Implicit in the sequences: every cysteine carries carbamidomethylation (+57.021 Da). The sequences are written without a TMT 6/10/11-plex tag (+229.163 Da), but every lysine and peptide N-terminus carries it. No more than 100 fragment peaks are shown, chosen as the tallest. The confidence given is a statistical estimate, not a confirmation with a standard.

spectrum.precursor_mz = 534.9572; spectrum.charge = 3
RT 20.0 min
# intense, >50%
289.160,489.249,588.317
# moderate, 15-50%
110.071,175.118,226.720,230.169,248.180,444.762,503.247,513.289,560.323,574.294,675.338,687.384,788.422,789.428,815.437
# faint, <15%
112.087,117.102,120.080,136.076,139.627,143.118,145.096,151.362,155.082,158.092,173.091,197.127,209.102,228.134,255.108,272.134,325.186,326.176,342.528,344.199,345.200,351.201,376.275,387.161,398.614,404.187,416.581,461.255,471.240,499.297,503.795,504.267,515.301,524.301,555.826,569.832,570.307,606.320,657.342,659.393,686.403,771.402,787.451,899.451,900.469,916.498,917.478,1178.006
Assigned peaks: [(112.087, "R-NH3 immonium"), (145.096, "internal-TA-CO"), (155.082, "internal-TA-H2O"), (158.092, "y1-NH3"), (173.091, "internal-TA"), (175.118, "y1"), (228.134, "internal-VQ"), (230.169, "whole tag"), (272.134, "y2-NH3"), (289.160, "y2"), (345.200, "b1"), (387.161, "y3-NH3"), (404.187, "y3"), (461.255, "a3"), (471.240, "b3-H2O"), (489.249, "b3"), (560.323, "a4"), (570.307, "b4-H2O"), (574.294, "y5"), (588.317, "b4"), (659.393, "a5"), (675.338, "y6"), (687.384, "b5"), (771.402, "y7-NH3"), (787.451, "a6"), (788.422, "y7"), (815.437, "b6"), (899.451, "y8-NH3")]
Assignment: DGSVVQLTAVDNR (confident)
Formula: C64[13C]4H116N19[15N]O24 | Precursor mass error: -4.9 ppm | Matched intensity: 61% | Measured neutral mass: 1601.850 Da | Order taken from the database: G2-S3, A9-V10

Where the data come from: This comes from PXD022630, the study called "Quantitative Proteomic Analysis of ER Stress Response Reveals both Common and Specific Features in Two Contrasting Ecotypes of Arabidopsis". The analysed material came from Arabidopsis thaliana. Recorded for this sample: material: whole seedlings. Proteolysis: trypsin. Instrument: Q Exactive; fragmentation: HCD.